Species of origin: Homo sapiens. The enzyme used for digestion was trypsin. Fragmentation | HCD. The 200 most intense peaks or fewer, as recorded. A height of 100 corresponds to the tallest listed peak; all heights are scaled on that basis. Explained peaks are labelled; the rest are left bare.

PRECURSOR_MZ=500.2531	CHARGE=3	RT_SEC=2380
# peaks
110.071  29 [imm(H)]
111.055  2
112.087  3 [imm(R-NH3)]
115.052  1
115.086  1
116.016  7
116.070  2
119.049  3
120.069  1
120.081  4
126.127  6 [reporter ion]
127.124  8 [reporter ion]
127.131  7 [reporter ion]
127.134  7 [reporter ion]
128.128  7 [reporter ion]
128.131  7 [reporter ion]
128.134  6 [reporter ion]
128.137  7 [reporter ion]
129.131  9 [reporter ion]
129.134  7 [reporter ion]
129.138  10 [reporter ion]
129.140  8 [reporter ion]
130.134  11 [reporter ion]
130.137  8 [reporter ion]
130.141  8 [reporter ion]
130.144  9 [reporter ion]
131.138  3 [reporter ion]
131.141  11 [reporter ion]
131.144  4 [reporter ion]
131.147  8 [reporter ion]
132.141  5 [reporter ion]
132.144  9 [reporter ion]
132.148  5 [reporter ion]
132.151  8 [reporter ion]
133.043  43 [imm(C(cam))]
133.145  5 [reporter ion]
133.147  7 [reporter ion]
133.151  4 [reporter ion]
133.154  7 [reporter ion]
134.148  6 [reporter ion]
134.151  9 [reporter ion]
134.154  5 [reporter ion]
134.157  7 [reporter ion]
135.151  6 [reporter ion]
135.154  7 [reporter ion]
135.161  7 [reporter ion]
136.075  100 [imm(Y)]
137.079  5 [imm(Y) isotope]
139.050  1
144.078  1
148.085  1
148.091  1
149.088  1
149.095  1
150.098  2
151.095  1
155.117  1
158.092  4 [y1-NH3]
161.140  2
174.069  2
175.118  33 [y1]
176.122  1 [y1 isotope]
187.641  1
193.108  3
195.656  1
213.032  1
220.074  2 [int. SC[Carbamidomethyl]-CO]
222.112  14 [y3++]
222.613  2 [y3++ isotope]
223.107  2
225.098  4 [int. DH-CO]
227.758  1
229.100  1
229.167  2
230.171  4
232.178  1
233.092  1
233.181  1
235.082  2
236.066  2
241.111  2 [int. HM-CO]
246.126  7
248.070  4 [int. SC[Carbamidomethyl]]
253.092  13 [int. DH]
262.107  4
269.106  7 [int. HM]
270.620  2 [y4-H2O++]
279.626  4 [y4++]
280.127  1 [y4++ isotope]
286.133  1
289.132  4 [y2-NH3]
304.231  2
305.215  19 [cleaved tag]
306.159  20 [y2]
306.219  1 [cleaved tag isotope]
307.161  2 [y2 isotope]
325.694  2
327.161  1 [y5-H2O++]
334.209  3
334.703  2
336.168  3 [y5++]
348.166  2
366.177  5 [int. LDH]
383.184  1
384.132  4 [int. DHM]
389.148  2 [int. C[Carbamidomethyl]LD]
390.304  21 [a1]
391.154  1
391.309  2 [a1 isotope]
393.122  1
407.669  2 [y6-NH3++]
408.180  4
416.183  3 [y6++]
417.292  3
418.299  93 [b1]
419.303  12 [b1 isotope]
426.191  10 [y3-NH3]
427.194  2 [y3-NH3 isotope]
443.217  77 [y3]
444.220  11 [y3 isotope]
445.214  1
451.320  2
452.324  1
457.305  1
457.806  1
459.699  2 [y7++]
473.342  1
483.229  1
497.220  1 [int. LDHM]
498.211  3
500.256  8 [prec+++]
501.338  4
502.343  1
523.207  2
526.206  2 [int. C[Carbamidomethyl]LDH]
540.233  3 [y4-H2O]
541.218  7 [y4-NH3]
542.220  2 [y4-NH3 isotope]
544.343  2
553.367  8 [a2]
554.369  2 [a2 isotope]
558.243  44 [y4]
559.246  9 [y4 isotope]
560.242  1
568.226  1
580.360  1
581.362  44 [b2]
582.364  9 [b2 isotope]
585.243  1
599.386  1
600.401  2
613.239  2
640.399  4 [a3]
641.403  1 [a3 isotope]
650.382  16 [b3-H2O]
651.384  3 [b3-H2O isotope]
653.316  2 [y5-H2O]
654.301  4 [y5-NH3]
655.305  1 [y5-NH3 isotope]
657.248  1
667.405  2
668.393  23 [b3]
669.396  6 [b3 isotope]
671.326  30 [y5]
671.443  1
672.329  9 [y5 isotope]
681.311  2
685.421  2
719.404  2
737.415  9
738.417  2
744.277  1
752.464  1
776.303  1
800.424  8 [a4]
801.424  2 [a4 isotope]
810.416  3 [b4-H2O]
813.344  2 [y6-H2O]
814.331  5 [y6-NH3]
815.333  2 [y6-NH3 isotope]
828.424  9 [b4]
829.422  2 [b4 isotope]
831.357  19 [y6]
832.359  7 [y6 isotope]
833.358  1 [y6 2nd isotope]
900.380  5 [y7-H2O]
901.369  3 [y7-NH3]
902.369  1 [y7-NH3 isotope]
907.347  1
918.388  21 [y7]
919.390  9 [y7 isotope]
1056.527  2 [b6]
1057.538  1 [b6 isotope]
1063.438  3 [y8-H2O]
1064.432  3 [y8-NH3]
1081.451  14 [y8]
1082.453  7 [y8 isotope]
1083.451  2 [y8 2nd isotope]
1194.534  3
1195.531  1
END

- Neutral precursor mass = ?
  1497.737 Da. Working: subtract the proton mass 1.00728 from the m/z, then multiply by 3.

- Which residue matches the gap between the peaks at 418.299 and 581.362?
  Between the peaks lies a gap of 163.063, matching tyrosine (Y), for which the residue mass is 163.063.

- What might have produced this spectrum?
  [TMTpro]-LYSC[Carbamidomethyl]LDHMR
Confidence: 99%

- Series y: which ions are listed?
  y1, y2, y3, y4, y5, y6, y7 and y8.

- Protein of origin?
  HBS1-like protein (HBS1L, Q9Y450), residues 81 to 89.

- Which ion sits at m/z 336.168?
  The annotation at m/z 336.168 is y5++, which stands for the last 5 residues (LDHMR), charge 2+.